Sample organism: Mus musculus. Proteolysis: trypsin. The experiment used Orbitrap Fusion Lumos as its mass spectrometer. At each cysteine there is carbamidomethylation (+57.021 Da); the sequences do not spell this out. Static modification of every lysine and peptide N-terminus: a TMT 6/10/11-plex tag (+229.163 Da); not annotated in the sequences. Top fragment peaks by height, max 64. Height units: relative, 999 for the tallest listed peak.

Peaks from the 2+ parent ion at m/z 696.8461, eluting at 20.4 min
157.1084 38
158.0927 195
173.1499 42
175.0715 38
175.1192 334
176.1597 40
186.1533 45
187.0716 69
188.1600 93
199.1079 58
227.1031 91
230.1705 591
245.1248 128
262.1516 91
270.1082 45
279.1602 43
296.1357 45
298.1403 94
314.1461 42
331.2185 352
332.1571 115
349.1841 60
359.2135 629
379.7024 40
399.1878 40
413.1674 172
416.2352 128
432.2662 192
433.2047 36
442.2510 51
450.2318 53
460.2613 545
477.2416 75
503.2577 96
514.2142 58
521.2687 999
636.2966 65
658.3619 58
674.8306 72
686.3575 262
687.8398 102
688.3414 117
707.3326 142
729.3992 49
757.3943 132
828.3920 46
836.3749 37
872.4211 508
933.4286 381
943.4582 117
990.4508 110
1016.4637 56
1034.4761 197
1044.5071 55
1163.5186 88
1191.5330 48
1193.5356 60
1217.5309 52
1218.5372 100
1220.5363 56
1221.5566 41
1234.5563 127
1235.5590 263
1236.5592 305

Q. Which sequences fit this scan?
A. {"ETPEADATSSR": "99%"}

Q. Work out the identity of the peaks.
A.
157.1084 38 y1-H2O
158.0927 195 y1-NH3
173.1499 42 n/a
175.0715 38 internal-SS
175.1192 334 y1
176.1597 40 n/a
186.1533 45 n/a
187.0716 69 internal-AD
188.1600 93 n/a
199.1079 58 internal-TP
227.1031 91 internal-PE
230.1705 591 intact tag
245.1248 128 y2-NH3
262.1516 91 y2
270.1082 45 n/a
279.1602 43 n/a
296.1357 45 n/a
298.1403 94 internal-PEA
314.1461 42 n/a
331.2185 352 a1
332.1571 115 y3-NH3
349.1841 60 y3
359.2135 629 b1
379.7024 40 n/a
399.1878 40 internal-TPEA
413.1674 172 internal-PEAD
416.2352 128 n/a
432.2662 192 a2
433.2047 36 y4-NH3
442.2510 51 b2-H2O
450.2318 53 y4
460.2613 545 b2
477.2416 75 n/a
503.2577 96 y5-H2O
514.2142 58 n/a
521.2687 999 y5
636.2966 65 y6
658.3619 58 a4
674.8306 72 n/a
686.3575 262 b4
687.8398 102 precursor-H2O²⁺
688.3414 117 precursor-H2O²⁺ M+1
707.3326 142 y7
729.3992 49 a5
757.3943 132 b5
828.3920 46 n/a
836.3749 37 y8
872.4211 508 b6
933.4286 381 y9
943.4582 117 b7
990.4508 110 n/a
1016.4637 56 y10-H2O
1034.4761 197 y10
1044.5071 55 b8
1163.5186 88 n/a
1191.5330 48 n/a
1193.5356 60 n/a
1217.5309 52 n/a
1218.5372 100 n/a
1220.5363 56 n/a
1221.5566 41 n/a
1234.5563 127 n/a
1235.5590 263 n/a
1236.5592 305 n/a